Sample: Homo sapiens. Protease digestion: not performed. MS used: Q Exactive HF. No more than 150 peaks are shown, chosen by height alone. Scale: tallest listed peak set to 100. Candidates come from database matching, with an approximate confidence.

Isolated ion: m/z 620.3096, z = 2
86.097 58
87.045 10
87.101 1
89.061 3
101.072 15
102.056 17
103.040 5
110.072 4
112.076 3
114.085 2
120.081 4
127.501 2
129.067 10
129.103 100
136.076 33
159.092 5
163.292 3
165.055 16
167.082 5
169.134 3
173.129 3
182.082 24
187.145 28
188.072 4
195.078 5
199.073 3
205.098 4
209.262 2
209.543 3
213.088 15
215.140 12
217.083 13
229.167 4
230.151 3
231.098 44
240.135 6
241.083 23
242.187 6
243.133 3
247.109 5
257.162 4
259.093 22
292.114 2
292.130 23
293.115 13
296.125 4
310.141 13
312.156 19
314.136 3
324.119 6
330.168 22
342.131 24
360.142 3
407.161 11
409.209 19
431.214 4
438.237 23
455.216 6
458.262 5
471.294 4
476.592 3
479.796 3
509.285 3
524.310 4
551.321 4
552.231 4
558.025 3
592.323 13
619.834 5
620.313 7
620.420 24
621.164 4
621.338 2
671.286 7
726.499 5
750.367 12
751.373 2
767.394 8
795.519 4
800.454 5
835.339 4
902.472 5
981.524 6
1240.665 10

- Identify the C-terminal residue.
  Tyrosine, written Y.

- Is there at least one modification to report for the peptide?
  No, none to report.

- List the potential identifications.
  EETLDTIKQY, secure

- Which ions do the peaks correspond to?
  86.10 (immonium L/I), 87.10 (immonium L/I 13C), 101.07 (immonium Q), 102.06 (a1), 136.08 (immonium Y), 182.08 (y1), 187.15 (TL-CO internal), 199.07 (DT-H2O internal), 215.14 (TL internal), 217.08 (DT internal), 229.17 (KQ-CO internal), 231.10 (a2), 241.08 (b2-H2O), 242.19 (IK internal), 257.16 (KQ internal), 259.09 (b2), 292.13 (y2-H2O), 293.12 (y2-NH3), 310.14 (y2), 312.16 (TLD-H2O internal), 330.17 (TLD internal), 342.13 (b3-H2O), 360.14 (b3), 431.21 (TLDT internal), 438.24 (y3), 455.22 (b4-H2O), 458.26 (DTIK internal), 471.29 (TIKQ internal), 551.32 (y4), 620.31 (parent 2+), 671.29 (b6-H2O), 750.37 (y6-NH3), 751.37 (y6-NH3 13C), 767.39 (y6), 981.52 (y8)